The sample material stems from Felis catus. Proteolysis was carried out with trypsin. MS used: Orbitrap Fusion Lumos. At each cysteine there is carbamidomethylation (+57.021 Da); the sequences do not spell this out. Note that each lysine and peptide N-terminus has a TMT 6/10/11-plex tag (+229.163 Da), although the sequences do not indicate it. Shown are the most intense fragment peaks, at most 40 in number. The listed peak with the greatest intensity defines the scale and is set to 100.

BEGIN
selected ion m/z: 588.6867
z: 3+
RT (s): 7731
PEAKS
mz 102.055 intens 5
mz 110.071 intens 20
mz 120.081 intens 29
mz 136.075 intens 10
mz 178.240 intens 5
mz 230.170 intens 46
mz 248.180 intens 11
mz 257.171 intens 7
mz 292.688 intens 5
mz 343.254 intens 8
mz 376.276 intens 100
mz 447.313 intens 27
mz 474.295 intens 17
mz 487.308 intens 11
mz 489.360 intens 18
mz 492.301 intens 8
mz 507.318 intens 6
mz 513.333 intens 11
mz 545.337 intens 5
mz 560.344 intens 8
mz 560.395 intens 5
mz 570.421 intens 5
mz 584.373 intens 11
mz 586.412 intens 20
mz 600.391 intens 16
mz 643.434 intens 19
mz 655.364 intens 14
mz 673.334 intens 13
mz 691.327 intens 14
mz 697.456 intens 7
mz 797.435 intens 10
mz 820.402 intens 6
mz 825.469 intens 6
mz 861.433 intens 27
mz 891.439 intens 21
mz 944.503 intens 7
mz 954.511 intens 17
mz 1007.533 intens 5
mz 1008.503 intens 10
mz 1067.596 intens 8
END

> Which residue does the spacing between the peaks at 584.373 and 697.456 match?
Between the peaks lies a gap of 113.083, matching leucine or isoleucine (L/I), for which the residue mass is 113.084.

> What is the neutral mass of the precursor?
By the relation M = (m/z − 1.00728) × 3, M is 1763.038 Da.

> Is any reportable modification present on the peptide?
No, none to report.

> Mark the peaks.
[(376.276, "y1"), (230.170, "cleaved tag"), (110.071, "imm. H"), (954.511, "b6"), (474.295, "b2-H2O"), (655.364, "b3"), (584.373, "y3"), (513.333, "y2"), (136.075, "imm. Y"), (492.301, "b2"), (1067.596, "b7"), (697.456, "y4"), (257.171, "y2 2+"), (825.469, "b5"), (292.688, "y3 2+"), (102.055, "imm. E")]

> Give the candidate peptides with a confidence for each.
YVYIGELLAHK (confident, 99%)
Apparently also in the isolation window: EQADFAIEALAK, charge 3, m/z 588.67; its peaks: y2 447.313, y3 560.395, b4 673.334, b5 820.402, b6 891.439